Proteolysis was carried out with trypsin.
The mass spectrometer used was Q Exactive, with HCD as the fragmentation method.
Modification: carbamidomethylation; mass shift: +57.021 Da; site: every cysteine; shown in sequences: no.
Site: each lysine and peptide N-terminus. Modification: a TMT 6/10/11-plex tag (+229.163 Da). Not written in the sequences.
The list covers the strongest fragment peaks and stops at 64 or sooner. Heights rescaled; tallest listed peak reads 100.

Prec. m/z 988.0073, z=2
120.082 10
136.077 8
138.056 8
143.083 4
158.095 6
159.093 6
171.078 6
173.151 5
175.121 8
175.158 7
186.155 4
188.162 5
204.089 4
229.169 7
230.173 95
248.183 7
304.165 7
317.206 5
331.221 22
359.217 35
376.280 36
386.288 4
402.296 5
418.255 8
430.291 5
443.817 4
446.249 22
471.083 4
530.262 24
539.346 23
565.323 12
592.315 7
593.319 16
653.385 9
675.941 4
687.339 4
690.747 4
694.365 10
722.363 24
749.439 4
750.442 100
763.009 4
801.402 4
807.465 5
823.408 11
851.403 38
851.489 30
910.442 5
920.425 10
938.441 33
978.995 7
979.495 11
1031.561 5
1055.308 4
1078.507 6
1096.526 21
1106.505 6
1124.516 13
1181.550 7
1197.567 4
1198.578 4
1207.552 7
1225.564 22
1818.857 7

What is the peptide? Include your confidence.
ESFEESWTPNYK (confident, 99%)

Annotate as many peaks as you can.
376.280 y1, 539.346 y2, 653.385 y3, 750.442 y4, 851.489 y5, 359.217 b1, 446.249 b2, 593.319 b3, 722.363 b4, 851.403 b5, 938.441 b6, 1124.516 b7, 1225.564 b8, 920.425 b6-H2O, 1106.505 b7-H2O, 1207.552 b8-H2O, 331.221 a1, 418.255 a2, 565.323 a3, 694.365 a4, 823.408 a5, 910.442 a6, 1096.526 a7, 1197.567 a8, 978.995 p-H2O(2+), 979.495 p-NH3(2+), 120.082 imm(F), 136.077 imm(Y), 159.093 imm(W), 230.173 tag ion, 1198.578 a8 13C